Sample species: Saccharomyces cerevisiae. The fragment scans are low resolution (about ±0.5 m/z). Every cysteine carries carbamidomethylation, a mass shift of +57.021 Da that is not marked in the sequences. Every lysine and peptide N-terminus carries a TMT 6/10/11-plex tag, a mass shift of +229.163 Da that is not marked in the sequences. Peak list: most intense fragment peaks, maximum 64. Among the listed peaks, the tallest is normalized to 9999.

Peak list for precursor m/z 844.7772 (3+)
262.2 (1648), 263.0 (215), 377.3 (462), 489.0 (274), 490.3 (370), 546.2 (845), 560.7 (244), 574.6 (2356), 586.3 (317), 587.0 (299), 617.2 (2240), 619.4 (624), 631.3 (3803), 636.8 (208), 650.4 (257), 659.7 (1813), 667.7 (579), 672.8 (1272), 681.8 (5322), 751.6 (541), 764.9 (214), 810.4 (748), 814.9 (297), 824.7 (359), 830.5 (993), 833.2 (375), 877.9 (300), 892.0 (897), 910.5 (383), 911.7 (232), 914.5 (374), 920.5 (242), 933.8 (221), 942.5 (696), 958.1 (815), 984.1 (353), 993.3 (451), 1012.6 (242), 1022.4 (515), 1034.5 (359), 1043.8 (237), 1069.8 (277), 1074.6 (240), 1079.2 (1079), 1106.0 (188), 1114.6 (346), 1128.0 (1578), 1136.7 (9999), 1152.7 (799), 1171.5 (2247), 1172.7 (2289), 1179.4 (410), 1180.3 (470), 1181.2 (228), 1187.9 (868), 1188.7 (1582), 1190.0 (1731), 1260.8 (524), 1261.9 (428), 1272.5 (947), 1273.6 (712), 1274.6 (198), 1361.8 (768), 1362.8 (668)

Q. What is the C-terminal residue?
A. Residue: arginine (R).

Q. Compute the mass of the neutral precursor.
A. 2531.310 Da, where the mass equals 3 times (m/z − 1.00728).

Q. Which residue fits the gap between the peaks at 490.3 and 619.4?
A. The difference is 129.1, which corresponds to glutamate (E), residue mass 129.0.

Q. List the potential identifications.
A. FLEKNGITPCYTTTADSR (99%)

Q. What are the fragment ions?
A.
262.2 y2
490.3 b2
546.2 b5^2+
574.6 b6^2+
586.3 y10^2+
619.4 b3
631.3 b7^2+
636.8 y11^2+
650.4 y6
681.8 y16^3+ or b8^2+
914.5 y8
1074.6 y9
1171.5 y10
1260.8 b7
1261.9 b7 M+1
1272.5 y11
1273.6 y11 M+1
1361.8 b8
1362.8 b8 M+1

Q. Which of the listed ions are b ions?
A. b2, b3, b5, b6, b7 and b8.

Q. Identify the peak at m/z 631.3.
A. The peak at m/z 631.3 belongs to b7^2+, i.e. the first 7 residues (FLEKNGI), charge 2+.

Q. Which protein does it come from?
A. Transposon Ty1-DR6 Gag-Pol polyprotein (TY1B-DR6, P0C2I3), residues 749 to 766 (shared; other genes: 30).

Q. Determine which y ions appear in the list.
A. y2, y6, y8, y9, y10 and y11.